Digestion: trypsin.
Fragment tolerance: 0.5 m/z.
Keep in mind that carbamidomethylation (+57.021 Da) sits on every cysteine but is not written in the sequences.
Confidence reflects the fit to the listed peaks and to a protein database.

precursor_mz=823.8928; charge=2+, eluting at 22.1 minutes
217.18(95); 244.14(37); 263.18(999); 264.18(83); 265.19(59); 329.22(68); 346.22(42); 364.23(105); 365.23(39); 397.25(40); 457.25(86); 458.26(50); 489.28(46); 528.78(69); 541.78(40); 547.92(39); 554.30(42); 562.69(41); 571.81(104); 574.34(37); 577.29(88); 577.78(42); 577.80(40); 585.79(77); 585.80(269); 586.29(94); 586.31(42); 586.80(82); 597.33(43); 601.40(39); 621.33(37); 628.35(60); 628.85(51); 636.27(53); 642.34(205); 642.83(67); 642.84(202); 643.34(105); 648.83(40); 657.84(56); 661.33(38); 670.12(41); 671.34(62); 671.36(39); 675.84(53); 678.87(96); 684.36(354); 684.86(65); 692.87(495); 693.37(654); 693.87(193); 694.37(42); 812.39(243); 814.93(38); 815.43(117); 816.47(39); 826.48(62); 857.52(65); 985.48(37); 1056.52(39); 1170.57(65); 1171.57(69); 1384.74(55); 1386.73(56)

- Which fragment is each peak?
  263.18 y2, 364.23 y3, 457.25 b4, 554.30 b5, 812.39 b7, 1056.52 b9, 1170.57 b10, 585.80 b10^2, 642.34 b11^2, 1384.74 b12, 692.87 b12^2, 346.22 y3-H2O, 574.34 y5-NH3, 814.93 precursor-H2O^2

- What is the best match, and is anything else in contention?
  ANDRPEEPFNLTPF
Probability correct: 0.99
Other possibilities: none in contention

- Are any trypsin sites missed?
  No.

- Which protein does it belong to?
  Oxysterol-binding protein homolog 2 (OSH2, Q12451), residues 1168 to 1181.

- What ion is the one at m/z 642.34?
  The identity of the m/z 642.34 peak is b11^2: the first 11 residues (ANDRPEEPFNL), charge 2+.